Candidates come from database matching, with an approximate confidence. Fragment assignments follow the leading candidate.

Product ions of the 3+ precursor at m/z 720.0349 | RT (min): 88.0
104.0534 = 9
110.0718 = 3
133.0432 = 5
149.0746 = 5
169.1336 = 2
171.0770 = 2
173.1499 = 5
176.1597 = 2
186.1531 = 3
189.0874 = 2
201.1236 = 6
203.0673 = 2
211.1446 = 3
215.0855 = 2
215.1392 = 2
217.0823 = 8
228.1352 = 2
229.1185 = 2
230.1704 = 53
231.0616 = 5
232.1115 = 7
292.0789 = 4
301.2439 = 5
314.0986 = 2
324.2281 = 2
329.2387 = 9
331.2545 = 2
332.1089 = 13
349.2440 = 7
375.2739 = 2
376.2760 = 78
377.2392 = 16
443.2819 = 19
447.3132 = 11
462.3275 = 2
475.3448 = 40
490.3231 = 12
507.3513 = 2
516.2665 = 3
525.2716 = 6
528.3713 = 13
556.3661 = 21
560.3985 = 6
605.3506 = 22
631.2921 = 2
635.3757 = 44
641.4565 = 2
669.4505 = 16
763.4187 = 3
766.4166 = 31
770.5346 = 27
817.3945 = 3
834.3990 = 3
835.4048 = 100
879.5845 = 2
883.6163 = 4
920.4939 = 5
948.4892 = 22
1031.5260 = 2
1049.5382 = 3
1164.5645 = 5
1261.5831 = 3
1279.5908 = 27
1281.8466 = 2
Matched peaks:
ion	m/z
y1	376.2760
y2	475.3448
y3	635.3757
y4	766.4166
b1	377.2392
b2	490.3231
b3	605.3506
b5	835.4048
b6	948.4892
b7	1049.5382
b8	1164.5645
b9	1279.5908
b5-H2O	817.3945
b7-H2O	1031.5260
b9-H2O	1261.5831
a1	349.2440
a2	462.3275
a6	920.4939
TD-CO internal	189.0874
LD-CO internal	201.1236
DD-CO internal	203.0673
LT internal	215.1392
TD internal	217.0823
LD internal	229.1185
DD internal	231.0616
MC(cam) internal	292.0789
TDD-H2O internal	314.0986
TDD internal	332.1089
imm. M	104.0534
imm. C(cam)	133.0432
intact tag	230.1704
Peptide: (tmt)-FLDDDLTDDIMC(cam)VK(tmt)
Estimated confidence: 0.99
Lower-ranked matches: none
Calculated mass: 2157.0739 Da | Precursor error: +4.1 ppm | Bonds covered: 12 of 13 | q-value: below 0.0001 | Order not fixed by the main ion series: none

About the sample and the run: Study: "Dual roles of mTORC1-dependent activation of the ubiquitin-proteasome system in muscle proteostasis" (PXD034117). The sample was sourced from Mus musculus. Experimental condition: material: skeletal muscle. Peptides were produced with trypsin as the protease. The spectra were recorded on Q Exactive HF.